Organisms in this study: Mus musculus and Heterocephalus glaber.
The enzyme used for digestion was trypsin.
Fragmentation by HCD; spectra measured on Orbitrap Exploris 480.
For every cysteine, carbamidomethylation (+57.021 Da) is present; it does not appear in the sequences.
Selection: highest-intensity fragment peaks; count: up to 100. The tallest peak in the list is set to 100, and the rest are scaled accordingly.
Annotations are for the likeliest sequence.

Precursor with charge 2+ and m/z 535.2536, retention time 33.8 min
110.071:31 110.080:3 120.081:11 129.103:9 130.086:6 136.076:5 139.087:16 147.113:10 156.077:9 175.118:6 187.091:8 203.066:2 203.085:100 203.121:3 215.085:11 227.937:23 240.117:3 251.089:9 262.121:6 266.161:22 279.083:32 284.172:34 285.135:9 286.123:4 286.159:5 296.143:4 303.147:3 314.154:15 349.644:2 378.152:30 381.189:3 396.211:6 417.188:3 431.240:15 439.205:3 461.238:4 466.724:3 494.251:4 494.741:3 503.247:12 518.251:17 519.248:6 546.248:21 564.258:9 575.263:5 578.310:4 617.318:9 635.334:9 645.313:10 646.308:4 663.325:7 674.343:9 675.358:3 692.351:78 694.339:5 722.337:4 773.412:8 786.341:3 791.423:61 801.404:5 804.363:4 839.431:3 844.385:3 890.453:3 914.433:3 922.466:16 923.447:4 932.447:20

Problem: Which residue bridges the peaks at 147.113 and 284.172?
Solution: The spacing of 137.059 matches histidine (H), whose residue mass is 137.059.

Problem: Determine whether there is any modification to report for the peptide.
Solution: Yes, the peptide has oxidation on M1.

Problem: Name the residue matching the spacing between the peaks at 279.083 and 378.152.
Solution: A residue mass of 99.068, that of valine (V), matches the observed gap of 99.069.

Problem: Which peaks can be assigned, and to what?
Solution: 692.351 is y(6), 791.423 is y(7), 284.172 is y(2), 279.083 is b(2), 110.071 is imm H, 378.152 is b(3), 266.161 is y(2)-H2O, 922.466 is y(8), 431.240 is y(3), 314.154 is b(3)-CH4SO, 120.081 is imm F, 215.085 is b(2)-CH4SO, 147.113 is y(1), 129.103 is y(1)-H2O, 285.135 is int FH, 635.334 is y(5), 251.089 is a(2), 396.211 is y(7)^2, 130.086 is y(1)-NH3, 262.121 is int GGF, 575.263 is b(6)-CH4SO, 722.337 is b(7)-CH4SO, 578.310 is y(4), 786.341 is b(7)

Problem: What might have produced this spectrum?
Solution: M[Oxidation]MVGGFFHK
Reliability: 90%
Other contenders: MM[Oxidation]VGGFFHK, probability 10%

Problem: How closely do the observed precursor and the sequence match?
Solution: Computed m/z 535.2515, giving +3.9 ppm error.

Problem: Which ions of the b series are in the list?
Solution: b2, b3 and b7.

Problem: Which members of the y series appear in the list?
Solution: y1, y2, y3, y4, y5, y6, y7 and y8.

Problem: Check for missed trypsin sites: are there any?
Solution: Count: 0.